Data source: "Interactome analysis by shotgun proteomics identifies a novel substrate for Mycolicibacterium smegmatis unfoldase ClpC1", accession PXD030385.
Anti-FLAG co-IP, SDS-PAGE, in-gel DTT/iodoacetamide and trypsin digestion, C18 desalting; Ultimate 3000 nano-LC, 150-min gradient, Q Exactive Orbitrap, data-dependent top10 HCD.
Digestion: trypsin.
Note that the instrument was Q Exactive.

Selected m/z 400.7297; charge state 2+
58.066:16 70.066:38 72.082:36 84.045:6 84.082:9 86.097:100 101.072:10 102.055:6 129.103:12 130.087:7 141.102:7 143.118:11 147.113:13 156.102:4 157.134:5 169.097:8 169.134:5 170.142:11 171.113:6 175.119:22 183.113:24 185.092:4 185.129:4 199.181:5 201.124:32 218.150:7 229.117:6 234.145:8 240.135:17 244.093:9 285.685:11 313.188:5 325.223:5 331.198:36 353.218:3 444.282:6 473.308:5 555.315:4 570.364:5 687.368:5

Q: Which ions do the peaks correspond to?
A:
70.066  imm. P
84.045  imm. Q-NH3
84.082  imm. K-NH3
86.097  imm. L/I
101.072  imm. Q
129.103  y1-H2O
130.087  y1-NH3
147.113  y1
185.092  int(PS)
201.124  a2
229.117  b2
234.145  y2
244.093  int(DQ)
313.188  y3-H2O
331.198  y3
444.282  y4
555.315  y5-NH3
687.368  y6

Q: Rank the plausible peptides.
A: LDQLPSK 99%

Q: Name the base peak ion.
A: Identity of m/z 86.097: imm. L/I - the immonium ion of leucine or isoleucine.